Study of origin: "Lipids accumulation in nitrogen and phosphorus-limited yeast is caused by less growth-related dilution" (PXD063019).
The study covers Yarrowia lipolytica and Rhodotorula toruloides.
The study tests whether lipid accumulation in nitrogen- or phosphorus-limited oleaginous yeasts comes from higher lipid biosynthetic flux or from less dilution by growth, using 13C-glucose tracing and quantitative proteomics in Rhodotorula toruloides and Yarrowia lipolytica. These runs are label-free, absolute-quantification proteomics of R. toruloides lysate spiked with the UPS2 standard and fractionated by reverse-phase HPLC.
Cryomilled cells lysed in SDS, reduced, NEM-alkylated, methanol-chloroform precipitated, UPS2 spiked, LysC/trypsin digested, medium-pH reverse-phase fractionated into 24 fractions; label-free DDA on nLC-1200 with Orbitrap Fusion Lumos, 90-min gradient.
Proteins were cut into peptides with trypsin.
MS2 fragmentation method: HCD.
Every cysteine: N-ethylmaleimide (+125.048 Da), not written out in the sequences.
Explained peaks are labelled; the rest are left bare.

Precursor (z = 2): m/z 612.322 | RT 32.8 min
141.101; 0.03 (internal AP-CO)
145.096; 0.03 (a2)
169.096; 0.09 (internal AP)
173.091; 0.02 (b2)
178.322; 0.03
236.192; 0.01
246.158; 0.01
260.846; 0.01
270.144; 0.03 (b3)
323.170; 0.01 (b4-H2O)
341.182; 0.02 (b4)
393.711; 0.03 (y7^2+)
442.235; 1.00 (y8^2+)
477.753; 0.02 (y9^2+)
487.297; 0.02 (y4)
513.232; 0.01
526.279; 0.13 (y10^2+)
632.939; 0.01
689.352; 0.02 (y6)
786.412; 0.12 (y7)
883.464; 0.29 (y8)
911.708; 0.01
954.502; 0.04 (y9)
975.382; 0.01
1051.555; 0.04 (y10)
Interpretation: TAPAPPSDAQLR
Confidence: firm
Modifications: none
Chemical formula: C52H86N16O18
Theoretical neutral mass: 1222.6306 Da
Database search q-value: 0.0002
Neutral mass: 1222.629 Da
Residues whose order the peaks leave open: T1-A2, S7-D8, A9-R12